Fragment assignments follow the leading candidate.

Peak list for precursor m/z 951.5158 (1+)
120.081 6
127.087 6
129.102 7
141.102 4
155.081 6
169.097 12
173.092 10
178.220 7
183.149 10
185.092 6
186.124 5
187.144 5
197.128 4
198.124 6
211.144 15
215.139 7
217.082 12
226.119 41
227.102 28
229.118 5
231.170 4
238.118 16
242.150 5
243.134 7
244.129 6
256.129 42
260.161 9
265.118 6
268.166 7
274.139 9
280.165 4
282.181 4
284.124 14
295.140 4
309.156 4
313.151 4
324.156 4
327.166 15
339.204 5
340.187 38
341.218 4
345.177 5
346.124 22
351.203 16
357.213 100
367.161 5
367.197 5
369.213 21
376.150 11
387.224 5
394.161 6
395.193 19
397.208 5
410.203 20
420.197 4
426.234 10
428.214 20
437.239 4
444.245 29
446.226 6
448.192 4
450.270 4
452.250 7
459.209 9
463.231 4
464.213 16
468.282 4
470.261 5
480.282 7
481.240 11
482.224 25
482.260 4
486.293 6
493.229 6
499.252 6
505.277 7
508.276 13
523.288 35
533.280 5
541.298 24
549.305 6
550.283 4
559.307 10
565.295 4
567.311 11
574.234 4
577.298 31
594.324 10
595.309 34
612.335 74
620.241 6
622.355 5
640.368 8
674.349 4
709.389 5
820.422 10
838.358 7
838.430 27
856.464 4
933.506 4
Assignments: a2 = 183.149; b2 = 211.144; internal PAS-18 = 238.118; y2-18 = 242.150; internal PAS = 256.129; y2 = 260.161; internal SPQ-18 = 295.140; internal SPQ = 313.151; internal PEP = 324.156; y3-18 = 339.204; b3 = 340.187; y3 = 357.213; internal PEPA = 395.193; y4-18 = 426.234; b4 = 437.239; y4 = 444.245; a5 = 480.282; internal PASPQ = 481.240; internal PEPAS = 482.224; b5 = 508.276; a6 = 567.311; b6-18 = 577.298; y6-18 = 594.324; b6 = 595.309; y6 = 612.335; b7-18 = 674.349; b8 = 820.422; y8 = 838.430; precursor-18 = 933.506
Putative IDs: {"IPEPASPQL": 0.99}
Modified residues: none | Molecular formula: C43H70N10O14 | Monoisotopic mass: 950.5073 Da | Precursor mass error: +1.3 ppm | Bond coverage: 8 of 8 | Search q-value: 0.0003 | Stretches of unproven order: none

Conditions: The biological material was derived from Homo sapiens. Recorded for this sample: extract: HLA-I bound peptides (immunoprecipitation). The peptides went into the measurement without being digested by a protease. Recorded with HCD fragmentation (instrument: Orbitrap Fusion Lumos).